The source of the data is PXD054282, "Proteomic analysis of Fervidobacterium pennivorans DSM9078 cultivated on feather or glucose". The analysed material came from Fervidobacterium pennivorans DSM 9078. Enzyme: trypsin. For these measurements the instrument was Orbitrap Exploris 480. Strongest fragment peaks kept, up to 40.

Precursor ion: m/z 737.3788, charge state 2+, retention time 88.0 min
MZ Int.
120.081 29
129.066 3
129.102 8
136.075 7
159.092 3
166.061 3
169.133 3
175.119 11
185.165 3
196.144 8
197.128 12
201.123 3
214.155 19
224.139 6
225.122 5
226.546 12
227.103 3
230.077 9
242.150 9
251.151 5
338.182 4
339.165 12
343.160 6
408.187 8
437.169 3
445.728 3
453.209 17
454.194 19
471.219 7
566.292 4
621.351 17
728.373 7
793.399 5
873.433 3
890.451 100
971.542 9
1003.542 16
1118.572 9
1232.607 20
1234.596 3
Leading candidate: QLNDIPGDFWIR (99%)
Modified residues: none | Elemental formula: C68H100N18O19 | Monoisotopic mass: 1472.7412 Da | Precursor error: +1.2 ppm | Backbone bonds with an ion: 7 of 11 | Observed mass: 1472.743 Da | Order not shown by the fragments: Q1-L2, G7-D8, F9-I11
Fragment assignments: {"175.12": "y1 +R", "621.35": "y4 +FWI", "793.40": "y6 +GD", "890.45": "y7 +P", "445.73": "y7 2+", "1003.54": "y8 +I", "1118.57": "y9 +D", "1232.61": "y10 +N", "242.15": "b2 +QL", "471.22": "b4 +ND", "873.43": "y7-NH3", "224.14": "b2-H2O", "225.12": "b2-NH3", "338.18": "b3-H2O", "339.17": "b3-NH3", "453.21": "b4-H2O", "454.19": "b4-NH3", "566.29": "b5-H2O", "214.16": "a2", "728.37": "parent-H2O 2+", "230.08": "int ND", "343.16": "int LND", "120.08": "F immonium", "159.09": "W immonium"}